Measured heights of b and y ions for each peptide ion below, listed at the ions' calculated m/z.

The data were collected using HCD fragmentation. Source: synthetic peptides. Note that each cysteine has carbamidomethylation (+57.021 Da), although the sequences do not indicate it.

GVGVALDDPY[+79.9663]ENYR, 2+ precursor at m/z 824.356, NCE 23
157.097 3 b2
175.119 7 y1
214.119 17 b3
313.187 27 b4
384.224 25 b5
497.308 21 b6
612.335 16 b7
632.748 13 y9^2
668.266 29 y10^2
717.800 33 y11^2
727.362 21 b8
746.311 21 y12^2
921.350 92 y6
1036.377 59 y7
1151.404 100 y8
1264.488 63 y9
1335.525 78 y10

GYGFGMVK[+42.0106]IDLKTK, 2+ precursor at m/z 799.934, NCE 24
147.113 17 y1
248.160 19 y2
278.114 12 b3
376.255 11 y3
489.340 16 y4
587.847 19 y10^2
604.366 39 y5
661.381 47 y11^2
689.892 96 y12^2
717.451 20 y6
771.423 16 y13^2
887.556 51 y7
986.624 60 y8
1117.665 35 y9
1174.686 100 y10
1378.776 15 y12

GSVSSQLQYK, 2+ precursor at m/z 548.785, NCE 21
145.061 4 b2
147.113 9 y1
244.129 8 b3
310.176 21 y2
331.161 19 b4
418.193 2 b5
427.224 5 y7^2
438.235 13 y3
476.759 38 y8^2
520.275 3 y9^2
546.252 4 b6
551.319 15 y4
659.336 5 b7
679.377 13 y5
766.409 42 y6
787.394 6 b8
853.441 100 y7
950.458 4 b9
952.510 8 y8

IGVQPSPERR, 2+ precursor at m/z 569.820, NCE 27
171.113 6 b2
175.119 41 y1
270.181 20 b3
331.220 100 y2
371.204 26 y6^2
398.240 37 b4
435.233 35 y7^2
484.767 19 y8^2
513.278 20 y9^2
557.315 10 y4
582.325 8 b6
741.400 66 y6
808.420 60 b8
869.459 6 y7
964.521 25 b9

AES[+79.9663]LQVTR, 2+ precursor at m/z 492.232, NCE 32
175.119 25 y1
201.087 30 b2
252.150 7 y4^2
276.167 45 y2
368.085 9 b3
375.235 79 y3
503.294 100 y4
616.378 38 y5
783.376 23 y6

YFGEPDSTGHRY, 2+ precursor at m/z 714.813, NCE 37
311.139 46 b2
338.182 9 y2
360.675 3 y6^2
368.160 38 b3
418.188 2 y7^2
466.715 17 y8^2
475.241 8 y3
497.203 2 b4
532.263 17 y4
594.256 3 b5
633.310 11 y5
720.342 74 y6
835.369 22 y7
932.422 100 y8
1061.465 3 y9
1118.486 36 y10
1265.555 5 y11

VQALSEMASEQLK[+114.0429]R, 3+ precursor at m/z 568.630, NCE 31
175.119 27 y1
228.134 60 b2
299.171 27 b3
412.255 6 b4
417.257 32 y2
437.741 8 y6^2
473.259 6 y7^2
530.341 38 y3
538.779 9 y8^2
603.301 11 y9^2
628.330 17 b6
646.817 23 y10^2
658.399 52 y4
703.359 7 y11^2
738.877 22 y12^2
759.371 16 b7
787.442 39 y5
802.907 5 y13^2
874.474 100 y6
945.511 67 y7
1076.552 30 y8
1205.594 5 y9
1292.626 15 y10

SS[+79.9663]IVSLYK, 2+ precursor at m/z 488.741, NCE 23
147.113 18 y1
255.038 21 b2
305.184 2 y5^2
310.176 19 y2
361.726 5 y6^2
368.122 5 b3
423.260 9 y3
467.190 8 b4
510.292 64 y4
609.361 100 y5
722.445 33 y6
889.443 4 y7

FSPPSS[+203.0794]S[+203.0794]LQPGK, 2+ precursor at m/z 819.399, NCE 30
147.113 6 y1
235.108 14 b2
301.187 91 y3
429.246 12 y4
542.330 5 y5
702.349 100 y10^2
832.441 3 y6
1306.637 5 y9
1403.690 4 y10

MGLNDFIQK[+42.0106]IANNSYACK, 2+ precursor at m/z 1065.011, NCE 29
147.113 10 y1
189.069 7 b2
302.153 8 b3
307.143 42 y2
378.181 44 y3
416.196 10 b4
531.223 33 b5
541.244 30 y4
628.276 30 y5
678.292 20 b6
742.319 22 y6
856.362 33 y7
927.399 100 y8
1040.483 50 y9
1210.589 29 y10
1338.647 26 y11

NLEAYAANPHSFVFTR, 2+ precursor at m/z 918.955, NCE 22
228.134 16 b2
357.177 9 b3
423.235 10 y3
428.214 33 b4
591.277 17 b5
662.314 22 b6
669.372 5 y5
705.352 17 y12^2
733.352 18 b7
740.870 19 y13^2
756.404 10 y6
805.392 37 y14^2
847.394 22 b8
990.516 100 y8
1104.558 54 y9
1175.596 37 y10
1246.633 39 y11
1315.607 6 b12
1409.696 29 y12
1480.733 18 y13

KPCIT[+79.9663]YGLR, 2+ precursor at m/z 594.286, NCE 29
175.119 36 y1
226.155 74 b2
288.203 3 y2
345.224 27 y3
386.186 10 b3
499.270 11 b4
508.288 87 y4
530.238 100 y8^2
680.284 5 b5
689.302 7 y5
802.386 16 y6
900.369 6 b7
1013.453 6 b8
1059.469 65 y8

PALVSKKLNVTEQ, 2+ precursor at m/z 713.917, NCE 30
147.076 69 y1
169.097 82 b2
276.119 17 y2
282.181 100 b3
377.167 19 y3
381.250 30 b4
468.282 9 b5
525.837 10 b10^2
573.330 5 y10^2
576.361 19 b11^2
590.278 7 y5
596.377 8 b6
629.872 23 y11^2
640.882 46 b12^2
665.390 16 y12^2
724.472 6 b7
831.457 16 y7
837.556 10 b8
951.599 10 b9
959.552 12 y8
1046.584 49 y9
1050.667 24 b10
1145.652 21 y10
1151.715 13 b11
1258.737 11 y11
1280.757 7 b12

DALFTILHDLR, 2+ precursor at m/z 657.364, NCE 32
175.119 16 y1
187.071 43 b2
288.203 82 y2
300.155 67 b3
327.190 4 y5^2
383.732 6 y6^2
403.230 15 y3
434.256 13 y7^2
447.224 9 b4
507.790 29 y8^2
540.289 44 y4
548.271 14 b5
564.332 16 y9^2
599.851 3 y10^2
653.373 68 y5
661.356 3 b6
766.457 45 y6
774.440 2 b7
867.505 100 y7
911.499 3 b8
1014.573 75 y8
1026.526 11 b9
1127.657 7 y9